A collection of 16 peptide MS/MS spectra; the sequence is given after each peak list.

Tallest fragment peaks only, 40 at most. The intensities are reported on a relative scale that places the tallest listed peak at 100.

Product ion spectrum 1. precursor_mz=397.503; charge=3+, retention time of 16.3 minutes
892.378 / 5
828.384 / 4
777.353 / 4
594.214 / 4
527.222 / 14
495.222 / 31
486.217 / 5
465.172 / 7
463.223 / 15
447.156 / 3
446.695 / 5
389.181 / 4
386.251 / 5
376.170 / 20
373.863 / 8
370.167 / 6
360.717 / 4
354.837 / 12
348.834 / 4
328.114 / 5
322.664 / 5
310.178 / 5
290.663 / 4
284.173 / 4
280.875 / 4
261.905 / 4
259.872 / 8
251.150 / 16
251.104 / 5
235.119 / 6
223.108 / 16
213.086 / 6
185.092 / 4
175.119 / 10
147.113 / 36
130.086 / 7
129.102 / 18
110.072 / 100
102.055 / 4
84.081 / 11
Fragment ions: Imm-K-NH3 at 84.081, Imm-E at 102.055, Imm-H at 110.072, y1 at 175.119, b2 at 235.119, int. PDD at 328.114, prec-CH4SO 3+ at 376.170, y3-CH4SO at 386.251, b4 at 465.172, y8-CH4SO 2+ at 495.222, y8 2+ at 527.222, b5 at 594.214, y6-CH4SO at 777.353, y7-CH4SO at 892.378
Hits:
* HPDDEM(+15.99)M(+15.99)KR (0.99)
Mods: oxidation on M6 and oxidation on M7
Explained intensity: 52%

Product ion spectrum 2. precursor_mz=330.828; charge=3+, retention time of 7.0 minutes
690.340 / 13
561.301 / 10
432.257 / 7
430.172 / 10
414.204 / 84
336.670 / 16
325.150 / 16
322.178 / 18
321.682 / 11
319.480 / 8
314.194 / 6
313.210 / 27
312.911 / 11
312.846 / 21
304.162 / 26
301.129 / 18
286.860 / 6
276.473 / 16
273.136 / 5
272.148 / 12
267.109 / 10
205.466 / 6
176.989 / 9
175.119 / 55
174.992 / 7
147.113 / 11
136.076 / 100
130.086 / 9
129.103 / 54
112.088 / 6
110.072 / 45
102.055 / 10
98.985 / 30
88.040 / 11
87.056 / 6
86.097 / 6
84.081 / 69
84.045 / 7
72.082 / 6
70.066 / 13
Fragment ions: Imm-E-H2O at 84.045, Imm-K-NH3 at 84.081, Imm-E at 102.055, Imm-H at 110.072, Imm-R-NH3 at 112.088, Imm-Y at 136.076, y1 at 175.119, int. HE at 267.109, y4-H2O 2+ at 272.148, a2 at 273.136, y6 3+ at 276.473, b2 at 301.129, y2 at 304.162, prec-NH3 3+ at 325.150, y5-H2O 2+ at 336.670, y6 2+ at 414.204, b3 at 430.172, y3 at 432.257, y4 at 561.301, y5 at 690.340
Hits:
* YHEEKER (0.99)
Mods: none
Explained intensity: 66%

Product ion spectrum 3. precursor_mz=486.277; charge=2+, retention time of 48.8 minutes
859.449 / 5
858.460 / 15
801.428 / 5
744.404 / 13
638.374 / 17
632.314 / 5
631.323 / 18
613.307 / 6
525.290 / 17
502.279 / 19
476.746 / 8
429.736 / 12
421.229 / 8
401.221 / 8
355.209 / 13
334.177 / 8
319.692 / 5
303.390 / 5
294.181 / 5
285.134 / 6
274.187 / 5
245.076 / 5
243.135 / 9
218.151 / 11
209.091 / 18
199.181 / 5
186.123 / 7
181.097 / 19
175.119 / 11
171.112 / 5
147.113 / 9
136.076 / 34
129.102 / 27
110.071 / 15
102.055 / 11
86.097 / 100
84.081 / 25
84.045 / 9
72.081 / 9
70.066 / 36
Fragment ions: Imm-V at 72.081, Imm-L/I at 86.097, Imm-H at 110.071, Imm-Y at 136.076, b2 at 171.112, y1 at 175.119, y2 at 274.187, y5 2+ at 319.692, b3 at 334.177, y6 2+ at 401.221, y7 2+ at 429.736, y4 at 525.290, y5 at 638.374, y6 at 801.428, y7 at 858.460
Hits:
* LGYLNHVR (0.99)
Mods: none
Explained intensity: 47%

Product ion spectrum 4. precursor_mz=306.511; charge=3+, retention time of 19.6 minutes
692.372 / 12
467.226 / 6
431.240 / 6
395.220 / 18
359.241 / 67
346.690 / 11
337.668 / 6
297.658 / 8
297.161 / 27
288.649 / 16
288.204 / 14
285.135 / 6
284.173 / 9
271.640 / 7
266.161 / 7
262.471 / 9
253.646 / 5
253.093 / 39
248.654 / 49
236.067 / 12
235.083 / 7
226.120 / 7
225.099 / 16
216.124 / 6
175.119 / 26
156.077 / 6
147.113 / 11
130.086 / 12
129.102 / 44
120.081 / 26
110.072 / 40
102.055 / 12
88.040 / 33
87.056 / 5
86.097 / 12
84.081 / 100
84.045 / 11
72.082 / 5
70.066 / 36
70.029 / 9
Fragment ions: Imm-P at 70.066, Imm-E-H2O at 84.045, Imm-K-NH3 at 84.081, Imm-E at 102.055, y1 at 175.119, y5 2+ at 346.690, y6 2+ at 395.220, y3 at 467.226, y5 at 692.372
Hits:
* KPPKYER (0.90)
Mods: none
Explained intensity: 31%

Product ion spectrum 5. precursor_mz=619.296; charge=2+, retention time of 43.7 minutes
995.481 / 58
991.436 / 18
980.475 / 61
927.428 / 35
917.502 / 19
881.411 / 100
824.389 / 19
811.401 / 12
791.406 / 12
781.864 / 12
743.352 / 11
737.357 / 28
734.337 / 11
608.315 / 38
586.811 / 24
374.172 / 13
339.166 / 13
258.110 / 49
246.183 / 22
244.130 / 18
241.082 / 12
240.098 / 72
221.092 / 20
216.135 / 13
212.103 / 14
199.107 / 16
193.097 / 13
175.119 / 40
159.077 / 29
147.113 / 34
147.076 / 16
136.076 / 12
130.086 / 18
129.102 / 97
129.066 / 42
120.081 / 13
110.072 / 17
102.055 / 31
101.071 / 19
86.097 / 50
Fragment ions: Imm-Q at 101.071, a1 at 102.055, Imm-F at 120.081, int. GT at 159.077, y1 at 175.119, b2-H2O at 240.098, b2-NH3 at 241.082, int. VGS at 244.130, b2 at 258.110, b3-H2O at 339.166, y5 at 608.315, y6 at 737.357, y7 at 824.389, y8 at 881.411, y9 at 980.475
Hits:
* EQVGSEGTFQR (0.99)
Mods: none
Explained intensity: 47%

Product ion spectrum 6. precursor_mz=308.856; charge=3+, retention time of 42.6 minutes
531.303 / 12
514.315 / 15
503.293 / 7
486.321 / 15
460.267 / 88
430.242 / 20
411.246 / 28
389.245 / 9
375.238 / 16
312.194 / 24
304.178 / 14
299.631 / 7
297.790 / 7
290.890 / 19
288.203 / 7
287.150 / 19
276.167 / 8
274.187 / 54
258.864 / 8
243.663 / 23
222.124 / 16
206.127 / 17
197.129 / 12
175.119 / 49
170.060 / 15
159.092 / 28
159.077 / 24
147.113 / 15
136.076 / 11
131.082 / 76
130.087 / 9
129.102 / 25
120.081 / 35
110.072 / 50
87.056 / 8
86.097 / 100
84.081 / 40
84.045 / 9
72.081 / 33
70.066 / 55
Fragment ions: Imm-P at 70.066, Imm-V at 72.081, Imm-L/I at 86.097, Imm-H at 110.072, Imm-F at 120.081, y1 at 175.119, y3 2+ at 206.127, y2 at 274.187, b2-NH3 at 287.150, b2 at 304.178, y6 2+ at 389.245, y3 at 411.246, a4 at 486.321, b4 at 514.315
Hits:
* FRPLHVR (0.99)
Mods: none
Explained intensity: 48%

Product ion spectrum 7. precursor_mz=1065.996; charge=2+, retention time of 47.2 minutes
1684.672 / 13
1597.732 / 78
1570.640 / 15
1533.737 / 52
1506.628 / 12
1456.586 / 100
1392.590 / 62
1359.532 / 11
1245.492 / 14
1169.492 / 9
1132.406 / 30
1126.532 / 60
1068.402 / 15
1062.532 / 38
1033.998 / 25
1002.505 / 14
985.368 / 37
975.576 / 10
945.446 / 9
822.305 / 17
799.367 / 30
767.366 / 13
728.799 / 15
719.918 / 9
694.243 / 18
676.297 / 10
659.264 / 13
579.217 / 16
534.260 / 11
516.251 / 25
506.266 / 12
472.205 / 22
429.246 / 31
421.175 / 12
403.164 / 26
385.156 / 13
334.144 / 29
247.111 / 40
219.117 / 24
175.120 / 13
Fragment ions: a2 at 219.117, b2 at 247.111, b3 at 334.144, b4-H2O at 403.164, b4 at 421.175, y4 at 429.246, int. PSTAD at 472.205, a5 at 506.266, b5-H2O at 516.251, b5 at 534.260, y15-CH4SO 2+ at 767.366, y15 2+ at 799.367, prec-CH4SO 2+ at 1033.998, y10-CH4SO at 1062.532, y10 at 1126.532, y15-CH4SO at 1533.737, y15 at 1597.732
Hits:
* M(+15.99)VSSLPSTADPSHQTM(+15.99)PANK (0.90)
Mods: oxidation on M1 and oxidation on M16
Explained intensity: 53%

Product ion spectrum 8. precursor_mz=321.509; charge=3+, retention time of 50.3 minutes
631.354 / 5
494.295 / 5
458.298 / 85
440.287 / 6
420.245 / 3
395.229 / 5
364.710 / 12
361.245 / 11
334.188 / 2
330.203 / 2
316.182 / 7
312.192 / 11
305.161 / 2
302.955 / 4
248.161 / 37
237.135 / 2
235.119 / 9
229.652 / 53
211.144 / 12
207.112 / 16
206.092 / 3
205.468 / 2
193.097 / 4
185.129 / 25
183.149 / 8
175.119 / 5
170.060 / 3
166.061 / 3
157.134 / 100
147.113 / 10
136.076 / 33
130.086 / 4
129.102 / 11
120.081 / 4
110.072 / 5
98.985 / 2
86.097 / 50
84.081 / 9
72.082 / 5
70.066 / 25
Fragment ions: Imm-P at 70.066, Imm-V at 72.082, Imm-K-NH3 at 84.081, Imm-H at 110.072, Imm-F at 120.081, y1-H2O at 129.102, y1-NH3 at 130.086, Imm-Y at 136.076, y1 at 147.113, a2 at 207.112, y2 at 248.161, y5 2+ at 316.182, int. PHV at 334.188, y6 2+ at 364.710, y3 at 395.229, y4 at 494.295, y5 at 631.354
Hits:
* AYPHVFTK (0.99)
Mods: none
Explained intensity: 32%

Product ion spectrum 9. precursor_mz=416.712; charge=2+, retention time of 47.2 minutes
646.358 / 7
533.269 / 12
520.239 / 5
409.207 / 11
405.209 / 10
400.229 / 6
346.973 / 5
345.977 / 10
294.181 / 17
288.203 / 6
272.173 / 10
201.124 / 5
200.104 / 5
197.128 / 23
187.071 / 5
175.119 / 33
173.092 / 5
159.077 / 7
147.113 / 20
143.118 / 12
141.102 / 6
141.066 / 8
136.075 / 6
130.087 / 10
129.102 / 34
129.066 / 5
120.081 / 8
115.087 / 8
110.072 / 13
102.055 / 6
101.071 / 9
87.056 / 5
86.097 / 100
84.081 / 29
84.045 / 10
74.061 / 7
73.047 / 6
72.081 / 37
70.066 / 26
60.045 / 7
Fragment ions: Imm-T at 74.061, Imm-E-H2O at 84.045, Imm-L/I at 86.097, Imm-Q at 101.071, Imm-E at 102.055, a2 at 159.077, y1 at 175.119, b2 at 187.071, y3 at 405.209, y4 at 533.269, y5 at 646.358
Hits:
* ADIQTER (0.95)
Mods: none
Explained intensity: 37%

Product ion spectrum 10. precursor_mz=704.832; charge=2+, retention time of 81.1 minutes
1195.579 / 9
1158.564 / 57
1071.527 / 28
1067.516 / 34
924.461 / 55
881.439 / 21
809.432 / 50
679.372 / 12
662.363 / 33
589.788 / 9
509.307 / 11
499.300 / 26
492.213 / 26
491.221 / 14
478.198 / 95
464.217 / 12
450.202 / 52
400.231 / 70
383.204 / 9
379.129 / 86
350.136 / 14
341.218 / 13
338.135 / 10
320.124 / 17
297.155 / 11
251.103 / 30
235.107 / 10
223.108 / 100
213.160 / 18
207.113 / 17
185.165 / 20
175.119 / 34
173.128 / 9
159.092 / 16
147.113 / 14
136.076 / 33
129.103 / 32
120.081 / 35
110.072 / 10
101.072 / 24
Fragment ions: Imm-Q at 101.072, Imm-F at 120.081, Imm-Y at 136.076, y1 at 175.119, int. SF-CO at 207.113, a2 at 223.108, int. SF at 235.107, b2 at 251.103, b3-H2O at 320.124, b3 at 338.135, int. SFD at 350.136, y3-NH3 at 383.204, y3 at 400.231, y4 at 499.300, y5 at 662.363, y6 at 809.432, y7 at 924.461, y8 at 1071.527, y9 at 1158.564
Hits:
* SYSFDFYVPQR (0.99)
Mods: none
Explained intensity: 56%

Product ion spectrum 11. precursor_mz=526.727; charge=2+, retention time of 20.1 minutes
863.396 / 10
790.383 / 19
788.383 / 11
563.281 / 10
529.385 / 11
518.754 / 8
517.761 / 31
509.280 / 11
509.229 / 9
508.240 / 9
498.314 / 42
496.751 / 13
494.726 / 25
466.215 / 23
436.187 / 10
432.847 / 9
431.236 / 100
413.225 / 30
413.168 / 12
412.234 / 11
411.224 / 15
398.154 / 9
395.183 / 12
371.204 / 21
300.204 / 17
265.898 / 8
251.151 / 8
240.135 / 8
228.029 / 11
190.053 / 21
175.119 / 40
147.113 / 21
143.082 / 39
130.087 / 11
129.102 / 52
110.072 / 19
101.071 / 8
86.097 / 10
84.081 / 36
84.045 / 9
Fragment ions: Imm-Q-NH3 at 84.045, Imm-K-NH3 at 84.081, Imm-Q at 101.071, Imm-H at 110.072, y1-H2O at 129.102, y1-NH3 at 130.087, y1 at 147.113, b1 at 190.053, prec-CH4SO 2+ at 494.726, y5 at 563.281, y7 at 863.396
Hits:
* (+42.01)-M(+15.99)YHNSSQK (0.90)
Mods: acetylation on the N-terminus and oxidation on M1
Explained intensity: 28%

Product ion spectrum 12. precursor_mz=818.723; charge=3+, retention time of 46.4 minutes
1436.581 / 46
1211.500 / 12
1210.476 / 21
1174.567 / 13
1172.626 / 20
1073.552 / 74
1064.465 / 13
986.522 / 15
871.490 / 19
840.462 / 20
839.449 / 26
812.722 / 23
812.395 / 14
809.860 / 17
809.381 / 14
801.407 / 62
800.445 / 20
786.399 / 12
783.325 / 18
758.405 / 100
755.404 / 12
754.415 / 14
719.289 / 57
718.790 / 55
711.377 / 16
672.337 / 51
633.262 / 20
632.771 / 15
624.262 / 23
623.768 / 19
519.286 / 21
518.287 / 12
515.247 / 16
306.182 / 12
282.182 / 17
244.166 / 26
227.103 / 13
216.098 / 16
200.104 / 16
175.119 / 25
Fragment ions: b2 at 216.098, y2 at 244.166, int. PSTTQ at 515.247, b13-H2O 2+ at 632.771, b13-NH3 2+ at 633.262, y7 at 758.405, b16-H2O 2+ at 783.325, prec-H2O 3+ at 812.722, y8 at 871.490, y9 at 986.522, y10 at 1073.552, y11 at 1172.626
Hits:
* QSPANGHSSTNNSVSDLPSTTQPK (0.90)
Mods: none
Explained intensity: 36%

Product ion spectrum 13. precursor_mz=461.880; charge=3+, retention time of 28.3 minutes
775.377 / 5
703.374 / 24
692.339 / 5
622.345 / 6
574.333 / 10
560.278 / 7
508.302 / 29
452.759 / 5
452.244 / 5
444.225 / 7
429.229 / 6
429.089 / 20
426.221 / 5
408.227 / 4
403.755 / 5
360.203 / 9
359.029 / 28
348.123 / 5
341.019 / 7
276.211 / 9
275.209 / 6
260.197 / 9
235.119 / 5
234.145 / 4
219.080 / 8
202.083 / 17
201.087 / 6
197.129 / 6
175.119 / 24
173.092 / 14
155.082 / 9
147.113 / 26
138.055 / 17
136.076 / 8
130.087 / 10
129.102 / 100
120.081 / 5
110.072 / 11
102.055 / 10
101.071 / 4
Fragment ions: Imm-Q at 101.071, Imm-E at 102.055, a2 at 173.092, y1 at 175.119, b2 at 201.087, y5 at 692.339, y6-CH4SO at 775.377
Hits:
* AEDTKM(+15.99)QEIM(+15.99)R (0.90)
Mods: oxidation on M6 and oxidation on M10
Explained intensity: 14%

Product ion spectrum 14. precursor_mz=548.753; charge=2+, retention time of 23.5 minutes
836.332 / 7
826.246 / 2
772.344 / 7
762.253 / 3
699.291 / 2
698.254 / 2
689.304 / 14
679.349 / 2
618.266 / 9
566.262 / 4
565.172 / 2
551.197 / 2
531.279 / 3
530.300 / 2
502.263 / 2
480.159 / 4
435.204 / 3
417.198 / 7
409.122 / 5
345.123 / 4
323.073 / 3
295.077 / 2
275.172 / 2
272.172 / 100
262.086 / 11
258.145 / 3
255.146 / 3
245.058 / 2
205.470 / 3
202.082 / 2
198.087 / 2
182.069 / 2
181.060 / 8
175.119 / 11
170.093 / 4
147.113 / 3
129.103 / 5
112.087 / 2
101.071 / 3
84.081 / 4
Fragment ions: Imm-K-NH3 at 84.081, Imm-Q at 101.071, y1-H2O at 129.103, y1 at 147.113, b2 at 202.082, y5-CH4SO at 502.263, y5 at 566.262, b6 at 618.266, y6 at 679.349
Hits:
* SNSEISGQM(+15.99)K (0.90)
Mods: oxidation on M9
Explained intensity: 13%

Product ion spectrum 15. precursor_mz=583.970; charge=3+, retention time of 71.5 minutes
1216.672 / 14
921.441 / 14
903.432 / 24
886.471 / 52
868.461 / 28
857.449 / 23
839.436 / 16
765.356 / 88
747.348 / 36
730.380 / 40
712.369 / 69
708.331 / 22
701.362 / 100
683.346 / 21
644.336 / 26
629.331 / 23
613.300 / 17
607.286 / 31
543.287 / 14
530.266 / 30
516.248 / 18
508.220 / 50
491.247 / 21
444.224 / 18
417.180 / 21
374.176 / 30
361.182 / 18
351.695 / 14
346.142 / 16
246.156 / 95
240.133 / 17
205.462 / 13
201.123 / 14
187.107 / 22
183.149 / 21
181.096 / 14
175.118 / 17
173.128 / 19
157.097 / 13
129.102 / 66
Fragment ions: int. VG-CO at 129.102, int. VG at 157.097, int. TV-CO at 173.128, y1 at 175.118, y3 2+ at 181.096, int. TV at 201.123, y2 at 246.156, int. PTM(+15.99) at 346.142, y3 at 361.182, y7-H2O 2+ at 374.176, int. PTM(+15.99)A at 417.180, y4 at 508.220, b5 at 516.248, int. PTM(+15.99)AL at 530.266, y5-CH4SO at 543.287, y5 at 607.286, b6 at 629.331, y13-H2O 2+ at 644.336, y7-CH4SO at 701.362, y6 at 708.331, b7-H2O at 712.369, b7 at 730.380, y7-H2O at 747.348, y7 at 765.356, y9-CH4SO at 857.449, b9-H2O at 868.461, b9 at 886.471, y9-H2O at 903.432, y9 at 921.441
Hits:
* VPTM(+15.99)ALTVGVGTVM(+15.99)DAR (0.98)
Mods: oxidation on M4 and oxidation on M14
Explained intensity: 84%

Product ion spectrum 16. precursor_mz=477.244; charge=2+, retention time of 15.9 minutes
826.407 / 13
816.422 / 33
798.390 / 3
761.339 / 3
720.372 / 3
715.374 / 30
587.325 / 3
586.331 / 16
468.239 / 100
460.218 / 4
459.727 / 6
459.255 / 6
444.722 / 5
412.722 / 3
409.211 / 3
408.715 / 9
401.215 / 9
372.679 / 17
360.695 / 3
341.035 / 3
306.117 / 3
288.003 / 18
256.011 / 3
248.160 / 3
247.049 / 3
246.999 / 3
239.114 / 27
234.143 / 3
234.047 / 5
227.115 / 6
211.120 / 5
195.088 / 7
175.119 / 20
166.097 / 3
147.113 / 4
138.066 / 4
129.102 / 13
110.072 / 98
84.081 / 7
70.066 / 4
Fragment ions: Imm-P at 70.066, Imm-K-NH3 at 84.081, Imm-H at 110.072, y1 at 175.119, a2 at 211.120, b2 at 239.114, y3 at 401.215, y7 2+ at 408.715, prec-H2O 2+ at 468.239, y5 at 586.331, y6 at 715.374, y7 at 816.422
Hits:
* HTEGKPER (0.99)
Mods: none
Explained intensity: 70%

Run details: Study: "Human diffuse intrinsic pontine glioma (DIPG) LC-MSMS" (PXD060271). The sample was taken from Homo sapiens. Digest: trypsin. Fragmentation by HCD; spectra measured on Q Exactive HF.